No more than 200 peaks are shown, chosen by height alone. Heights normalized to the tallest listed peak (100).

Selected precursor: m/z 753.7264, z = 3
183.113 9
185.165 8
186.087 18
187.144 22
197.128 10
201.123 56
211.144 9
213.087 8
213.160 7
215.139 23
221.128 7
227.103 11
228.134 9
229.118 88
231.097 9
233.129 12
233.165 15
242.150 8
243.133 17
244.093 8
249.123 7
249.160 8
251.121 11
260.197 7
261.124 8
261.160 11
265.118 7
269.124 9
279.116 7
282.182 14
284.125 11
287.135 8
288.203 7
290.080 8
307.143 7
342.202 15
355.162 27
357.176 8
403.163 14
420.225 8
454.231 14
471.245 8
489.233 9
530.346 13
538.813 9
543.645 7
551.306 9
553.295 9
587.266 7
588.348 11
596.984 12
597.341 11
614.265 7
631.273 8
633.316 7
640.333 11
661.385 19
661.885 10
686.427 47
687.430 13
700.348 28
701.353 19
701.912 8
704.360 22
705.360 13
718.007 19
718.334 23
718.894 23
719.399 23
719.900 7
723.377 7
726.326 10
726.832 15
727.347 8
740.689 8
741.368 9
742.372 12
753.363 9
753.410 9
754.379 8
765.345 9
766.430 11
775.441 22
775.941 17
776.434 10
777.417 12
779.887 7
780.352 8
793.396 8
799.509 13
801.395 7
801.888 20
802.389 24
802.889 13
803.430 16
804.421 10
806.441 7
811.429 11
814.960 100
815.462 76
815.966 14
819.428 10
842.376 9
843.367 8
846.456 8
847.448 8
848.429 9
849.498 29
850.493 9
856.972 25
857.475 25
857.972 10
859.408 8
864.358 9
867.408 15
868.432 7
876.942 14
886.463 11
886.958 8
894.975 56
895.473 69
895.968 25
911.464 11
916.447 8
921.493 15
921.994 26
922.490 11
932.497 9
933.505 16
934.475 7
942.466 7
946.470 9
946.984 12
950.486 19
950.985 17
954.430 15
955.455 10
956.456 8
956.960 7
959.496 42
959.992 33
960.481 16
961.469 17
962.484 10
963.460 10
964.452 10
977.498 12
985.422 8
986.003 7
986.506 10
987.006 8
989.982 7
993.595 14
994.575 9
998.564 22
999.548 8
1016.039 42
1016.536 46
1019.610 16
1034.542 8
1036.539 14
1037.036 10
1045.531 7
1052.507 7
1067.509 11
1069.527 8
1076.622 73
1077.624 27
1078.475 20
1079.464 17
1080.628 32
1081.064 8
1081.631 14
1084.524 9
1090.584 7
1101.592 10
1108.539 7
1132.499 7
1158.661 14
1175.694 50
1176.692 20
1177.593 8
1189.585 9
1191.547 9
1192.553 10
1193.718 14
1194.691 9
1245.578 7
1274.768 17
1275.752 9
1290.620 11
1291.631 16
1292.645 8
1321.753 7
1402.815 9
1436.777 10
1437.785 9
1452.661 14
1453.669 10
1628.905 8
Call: VEIQ(deam)C(cam)PEQVVGGIYGVLNRK, probability 0.90
Modified residues: deamidation on Q4 and carbamidomethylation on C5
Formula: C99H163N27O31S
Error: -6.9 ppm
Share of listed intensity explained: 41%
Cleavages seen: 13 of 19
Taxon: Homo sapiens
Residues whose order the peaks leave open: V1-E2, G12-I13, G15-V16, L17-K20
Matched peaks: 201.123 -> a2; 228.134 -> int. GGI; 229.118 -> b2; 342.202 -> b3; 355.162 -> int. PEQ; 357.176 -> int. EQV; 403.163 -> int. IQ(deam)C(cam); 454.231 -> int. PEQV; 471.245 -> b4; 530.346 -> y4; 538.813 -> y10++; 553.295 -> int. PEQVV; 588.348 -> y11++; 631.273 -> b5; 686.427 -> y6; 687.430 -> y6 M+1; 701.912 -> y13++; 766.430 -> y14++; 806.441 -> y15-NH3++; 814.960 -> y15++; 815.462 -> y15++ M+1; 815.966 -> y15++ M+2; 849.498 -> y7; 850.493 -> y7 M+1; 886.463 -> y16-NH3++; 886.958 -> y16-NH3++ M+1; 894.975 -> y16++; 895.473 -> y16++ M+1; 895.968 -> y16++ M+2; 950.486 -> y17-H2O++; 950.985 -> y17-H2O++ M+1; 959.496 -> y17++; 959.992 -> y17++ M+1; 985.422 -> b8; 1016.039 -> y18++; 1016.536 -> y18++ M+1; 1019.610 -> y9; 1076.622 -> y10; 1077.624 -> y10 M+1; 1158.661 -> y11-NH3; 1175.694 -> y11; 1176.692 -> y11 M+1; 1274.768 -> y12; 1402.815 -> y13; 1628.905 -> y15

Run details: The biological source of the sample is Homo sapiens. Sample details: run type: fraction series; material: cell lysate tryptic digest; method: 2D SCX-RP UHPLC-MS/MS, long gradients; fraction: SCX 50 mM salt step. Fragmentation was carried out by HCD.